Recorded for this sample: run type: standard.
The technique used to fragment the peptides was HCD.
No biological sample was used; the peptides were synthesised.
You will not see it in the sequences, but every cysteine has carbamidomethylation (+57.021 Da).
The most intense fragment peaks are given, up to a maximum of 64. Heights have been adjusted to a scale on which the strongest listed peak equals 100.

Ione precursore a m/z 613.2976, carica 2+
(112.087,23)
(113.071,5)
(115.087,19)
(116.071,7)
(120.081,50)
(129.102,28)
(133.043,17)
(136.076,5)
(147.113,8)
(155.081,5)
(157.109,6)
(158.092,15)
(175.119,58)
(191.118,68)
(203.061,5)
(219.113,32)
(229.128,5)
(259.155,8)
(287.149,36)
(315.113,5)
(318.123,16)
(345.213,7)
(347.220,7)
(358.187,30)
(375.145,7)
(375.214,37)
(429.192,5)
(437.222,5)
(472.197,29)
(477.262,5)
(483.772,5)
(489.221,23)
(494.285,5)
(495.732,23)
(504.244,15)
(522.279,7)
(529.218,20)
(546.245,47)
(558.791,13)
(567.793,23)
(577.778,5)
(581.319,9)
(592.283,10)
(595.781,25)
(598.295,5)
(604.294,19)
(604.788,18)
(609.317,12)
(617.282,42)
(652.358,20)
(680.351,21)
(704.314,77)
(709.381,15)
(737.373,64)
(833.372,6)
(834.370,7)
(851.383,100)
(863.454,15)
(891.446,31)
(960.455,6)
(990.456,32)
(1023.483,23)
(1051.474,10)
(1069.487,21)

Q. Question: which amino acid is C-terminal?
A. That is arginine (R).

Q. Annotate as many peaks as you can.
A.
175.119,y(1)
489.221,y(4)
546.245,y(5)
617.282,y(6)
704.314,y(7)
851.383,y(8)
504.244,y(9)^2
577.778,y(10)^2
219.113,b(2)
375.214,b(3)
522.279,b(4)
609.317,b(5)
680.351,b(6)
737.373,b(7)
891.446,b(9)
1051.474,b(10)
157.109,y(1)-18
158.092,y(1)-17
318.123,y(2)-17
375.145,y(3)-17
472.197,y(4)-17
529.218,y(5)-17
833.372,y(8)-18
990.456,y(9)-17
495.732,y(9)-17^2
358.187,b(3)-17
592.283,b(5)-17
437.222,b(9)-18^2
191.118,a(2)
347.220,a(3)
494.285,a(4)
581.319,a(5)
652.358,a(6)
709.381,a(7)
863.454,a(9)
1023.483,a(10)
604.294,precursor-18^2
604.788,precursor-17^2
155.081,internal GP
315.113,internal PGC
112.087,Imm-R-17
120.081,Imm-F
133.043,Imm-C(cam)

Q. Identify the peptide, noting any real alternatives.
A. AFRFSAGPGCR
Match probability: 99%

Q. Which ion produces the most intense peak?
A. m/z 851.383 = y(8); the last 8 residues (FSAGPGCR), charge 1+.

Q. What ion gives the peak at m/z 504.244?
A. m/z 504.244 corresponds to y(9)^2, i.e. the last 9 residues (RFSAGPGCR), charge 2+.

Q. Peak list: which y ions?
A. y1, y4, y5, y6, y7, y8, y9 and y10.

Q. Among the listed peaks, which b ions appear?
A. b2, b3, b4, b5, b6, b7, b9 and b10.